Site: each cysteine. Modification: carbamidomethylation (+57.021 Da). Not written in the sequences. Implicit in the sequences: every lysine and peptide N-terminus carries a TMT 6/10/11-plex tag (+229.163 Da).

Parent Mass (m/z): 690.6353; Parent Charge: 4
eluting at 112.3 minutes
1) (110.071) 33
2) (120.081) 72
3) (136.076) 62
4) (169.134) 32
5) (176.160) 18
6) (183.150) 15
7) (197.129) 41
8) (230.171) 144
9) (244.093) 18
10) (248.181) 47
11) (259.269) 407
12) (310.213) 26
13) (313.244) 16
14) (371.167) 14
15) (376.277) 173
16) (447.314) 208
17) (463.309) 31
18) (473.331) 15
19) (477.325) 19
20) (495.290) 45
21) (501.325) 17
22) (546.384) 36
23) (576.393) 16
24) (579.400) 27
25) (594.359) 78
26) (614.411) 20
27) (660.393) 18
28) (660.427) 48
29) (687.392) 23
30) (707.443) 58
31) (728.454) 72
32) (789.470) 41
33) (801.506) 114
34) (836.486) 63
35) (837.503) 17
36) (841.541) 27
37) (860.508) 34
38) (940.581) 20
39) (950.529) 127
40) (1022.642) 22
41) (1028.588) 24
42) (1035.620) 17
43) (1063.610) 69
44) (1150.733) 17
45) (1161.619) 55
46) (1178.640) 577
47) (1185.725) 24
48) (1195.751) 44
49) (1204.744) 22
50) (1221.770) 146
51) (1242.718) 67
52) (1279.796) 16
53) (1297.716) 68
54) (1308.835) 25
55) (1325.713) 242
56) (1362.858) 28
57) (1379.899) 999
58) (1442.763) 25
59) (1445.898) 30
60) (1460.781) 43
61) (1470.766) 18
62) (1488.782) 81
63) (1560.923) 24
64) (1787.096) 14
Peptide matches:
  QHVLENLDFYLGQLAENVAK, probability 0.99
Modified residues: only the fixed ones; Elemental formula: C120[13C]8H201N29[15N]2O36; Precursor error: +2.2 ppm; Matched intensity: 48%; Cleavages seen: 15 of 19; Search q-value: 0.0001; Source protein: Lactate utilization protein B (lutB, O07021); Protein positions: 60-79; Protein's organism: Bacillus subtilis; Precursor neutral mass: 2758.512 Da
Labelled peaks:
110.07,H immonium
120.08,F immonium
136.08,Y immonium
230.17,intact tag
244.09,internal EN
376.28,y1+
447.31,y2+
495.29,b2+
546.38,y3+
594.36,b3+
660.43,y4+
707.44,b4+
789.47,y5+
836.49,b5+
860.51,y6+
950.53,b6+
1035.62,a7+
1063.61,b7+
1161.62,b8-NH3+
1178.64,b8+
1297.72,a9+
1325.71,b9+
1460.78,a10+
1470.77,b10-H2O+
1488.78,b10+

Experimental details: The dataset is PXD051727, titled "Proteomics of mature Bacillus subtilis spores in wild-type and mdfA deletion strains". Sample from Bacillus subtilis PY79. Sample details: strain: PY79; material: mature spores; extract: high pH reversed-phase peptide fraction; fraction: 6. The protein sample was treated with trypsin for digestion. Tandem mass spectra were obtained on Orbitrap Fusion.